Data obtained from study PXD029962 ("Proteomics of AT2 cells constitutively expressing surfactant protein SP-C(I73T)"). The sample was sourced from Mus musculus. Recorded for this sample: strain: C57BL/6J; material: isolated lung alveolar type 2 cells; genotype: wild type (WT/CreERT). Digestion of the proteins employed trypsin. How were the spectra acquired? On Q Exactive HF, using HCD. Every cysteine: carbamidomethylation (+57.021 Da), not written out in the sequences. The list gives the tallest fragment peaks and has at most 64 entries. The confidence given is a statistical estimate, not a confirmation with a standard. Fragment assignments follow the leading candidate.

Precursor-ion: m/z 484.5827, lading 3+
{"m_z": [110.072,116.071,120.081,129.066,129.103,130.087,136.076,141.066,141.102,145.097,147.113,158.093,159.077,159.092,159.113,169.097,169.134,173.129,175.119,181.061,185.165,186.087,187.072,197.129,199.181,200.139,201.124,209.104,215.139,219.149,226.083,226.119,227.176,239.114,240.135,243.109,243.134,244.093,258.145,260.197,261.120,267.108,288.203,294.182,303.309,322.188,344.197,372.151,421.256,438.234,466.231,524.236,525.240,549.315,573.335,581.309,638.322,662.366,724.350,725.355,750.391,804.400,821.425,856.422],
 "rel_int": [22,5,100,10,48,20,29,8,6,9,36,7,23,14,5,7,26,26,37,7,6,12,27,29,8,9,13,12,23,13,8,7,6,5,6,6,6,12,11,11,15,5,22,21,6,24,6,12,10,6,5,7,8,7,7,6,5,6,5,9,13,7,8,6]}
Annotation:
mz,ion
175.119,y1 +R
322.188,y2 +F
421.256,y3 +V
549.315,y4 +Q
750.391,y6 +SN
821.425,y7 +A
158.093,y1-NH3
804.400,y7-NH3
466.231,b5-H2O
344.197,internal PVF
120.081,imm F
Hits:
* ESAPVFASNQVFR 99%
PTMs: none
Monoisotopic mass: 1450.7205 Da
Explained intensity: 25%
Cleavages seen: 6 of 12
Protein's organism: Mus musculus
Order taken from the database: E1-F6, S8-N9